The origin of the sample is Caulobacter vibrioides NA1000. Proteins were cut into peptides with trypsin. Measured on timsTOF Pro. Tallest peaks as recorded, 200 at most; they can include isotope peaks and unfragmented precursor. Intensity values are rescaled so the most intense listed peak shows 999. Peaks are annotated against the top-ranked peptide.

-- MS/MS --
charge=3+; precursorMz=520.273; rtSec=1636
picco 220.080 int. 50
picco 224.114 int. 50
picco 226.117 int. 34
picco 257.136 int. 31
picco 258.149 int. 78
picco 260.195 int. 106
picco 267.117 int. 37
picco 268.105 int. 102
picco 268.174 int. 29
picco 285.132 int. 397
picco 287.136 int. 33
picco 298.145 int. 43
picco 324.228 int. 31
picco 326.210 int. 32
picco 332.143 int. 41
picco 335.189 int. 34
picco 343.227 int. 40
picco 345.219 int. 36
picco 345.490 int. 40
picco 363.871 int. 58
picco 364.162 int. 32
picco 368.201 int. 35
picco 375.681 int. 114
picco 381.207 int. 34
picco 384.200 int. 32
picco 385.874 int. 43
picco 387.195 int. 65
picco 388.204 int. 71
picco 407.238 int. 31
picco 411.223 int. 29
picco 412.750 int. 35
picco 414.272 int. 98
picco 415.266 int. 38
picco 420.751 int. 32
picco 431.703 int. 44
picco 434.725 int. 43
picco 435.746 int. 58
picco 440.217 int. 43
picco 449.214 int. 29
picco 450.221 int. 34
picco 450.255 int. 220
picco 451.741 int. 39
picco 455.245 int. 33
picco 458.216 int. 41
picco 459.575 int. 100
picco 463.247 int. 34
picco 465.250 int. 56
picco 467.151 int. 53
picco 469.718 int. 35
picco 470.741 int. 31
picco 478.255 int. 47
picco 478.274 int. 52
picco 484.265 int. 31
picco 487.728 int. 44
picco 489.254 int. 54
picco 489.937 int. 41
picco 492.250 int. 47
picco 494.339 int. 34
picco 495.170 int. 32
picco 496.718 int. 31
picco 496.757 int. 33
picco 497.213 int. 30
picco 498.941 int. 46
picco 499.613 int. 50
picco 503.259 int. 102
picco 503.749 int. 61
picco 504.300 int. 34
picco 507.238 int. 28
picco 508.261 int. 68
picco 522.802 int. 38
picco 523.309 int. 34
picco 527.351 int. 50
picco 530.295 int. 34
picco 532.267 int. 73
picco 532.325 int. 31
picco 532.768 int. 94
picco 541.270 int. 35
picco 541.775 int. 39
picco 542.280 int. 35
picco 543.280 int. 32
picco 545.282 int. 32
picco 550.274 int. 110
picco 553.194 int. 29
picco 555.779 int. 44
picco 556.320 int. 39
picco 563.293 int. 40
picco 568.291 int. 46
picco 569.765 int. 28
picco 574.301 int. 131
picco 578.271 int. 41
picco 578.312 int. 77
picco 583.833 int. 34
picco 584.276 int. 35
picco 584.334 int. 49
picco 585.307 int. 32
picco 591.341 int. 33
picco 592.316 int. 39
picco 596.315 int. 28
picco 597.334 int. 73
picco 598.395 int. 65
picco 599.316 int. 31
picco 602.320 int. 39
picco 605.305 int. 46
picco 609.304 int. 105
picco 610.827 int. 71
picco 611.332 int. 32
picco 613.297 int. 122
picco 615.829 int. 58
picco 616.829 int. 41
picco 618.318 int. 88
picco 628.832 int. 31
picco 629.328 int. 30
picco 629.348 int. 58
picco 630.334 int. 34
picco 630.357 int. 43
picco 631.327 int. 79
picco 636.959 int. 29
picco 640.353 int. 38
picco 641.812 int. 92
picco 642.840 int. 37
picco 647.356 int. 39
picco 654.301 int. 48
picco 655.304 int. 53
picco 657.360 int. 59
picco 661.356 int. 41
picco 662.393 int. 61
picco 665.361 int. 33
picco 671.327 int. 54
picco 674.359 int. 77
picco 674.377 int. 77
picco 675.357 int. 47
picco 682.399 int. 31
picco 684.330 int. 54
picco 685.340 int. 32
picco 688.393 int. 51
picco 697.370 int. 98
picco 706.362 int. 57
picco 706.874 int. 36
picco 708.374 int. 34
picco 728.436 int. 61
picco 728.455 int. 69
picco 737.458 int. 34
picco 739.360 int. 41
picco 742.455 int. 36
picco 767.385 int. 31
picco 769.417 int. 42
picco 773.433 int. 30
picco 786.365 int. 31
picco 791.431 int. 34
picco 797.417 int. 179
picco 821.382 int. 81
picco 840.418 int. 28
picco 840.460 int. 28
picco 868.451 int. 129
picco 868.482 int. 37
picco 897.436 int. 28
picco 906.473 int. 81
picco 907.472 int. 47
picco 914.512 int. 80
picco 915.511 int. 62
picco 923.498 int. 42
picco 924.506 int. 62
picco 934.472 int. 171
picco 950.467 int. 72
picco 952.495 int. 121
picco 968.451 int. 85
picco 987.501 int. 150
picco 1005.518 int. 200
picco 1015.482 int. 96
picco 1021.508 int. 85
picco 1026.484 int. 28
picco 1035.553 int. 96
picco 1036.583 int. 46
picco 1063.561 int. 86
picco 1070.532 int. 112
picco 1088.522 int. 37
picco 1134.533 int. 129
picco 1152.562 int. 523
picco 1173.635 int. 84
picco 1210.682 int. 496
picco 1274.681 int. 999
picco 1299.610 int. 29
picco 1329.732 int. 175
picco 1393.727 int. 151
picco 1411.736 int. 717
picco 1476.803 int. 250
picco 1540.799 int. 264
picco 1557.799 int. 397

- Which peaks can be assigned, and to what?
  y2	260.195
y3	407.238
y4	478.274
y6	662.393
y7	791.431
y9(2+)	522.802
y10	1173.635
y11	1274.681
y12	1411.736
y12(2+)	706.362
b2	285.132
b5	671.327
b7	897.436
b7(2+)	449.214
b8	968.451
b9(2+)	541.270
b10	1152.562
b11	1299.610
y4-CH4SO	414.272
y5-CH4SO	527.351
y6-CH4SO	598.395
y7-H2O	773.433
y8-H2O(2+)	435.746
y10-H2O(2+)	578.312
y11-CH4SO	1210.682
y11-H2O(2+)	628.832
y12-H2O	1393.727
y12-CH4SO(2+)	674.377
y12-H2O(2+)	697.370
b4-H2O	497.213
b5-NH3	654.301
b6-H2O(2+)	375.681
b7-H2O(2+)	440.217
b8-H2O	950.467
b9-H2O(2+)	532.267
b9-NH3(2+)	532.768
b10-NH3(2+)	568.291
a2	257.136
prec-CH4SO(3+)	498.941
internal PEAL	411.223
b9(2+)+i	541.775
b9(2+)+2i	542.280
y11-H2O(2+)+i	629.328

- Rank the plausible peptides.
  1. FHTERPEALAM(+15.99)LK (0.99)

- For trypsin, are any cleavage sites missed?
  Zero missed sites.

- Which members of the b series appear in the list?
  b2, b5, b7, b8, b9, b10 and b11.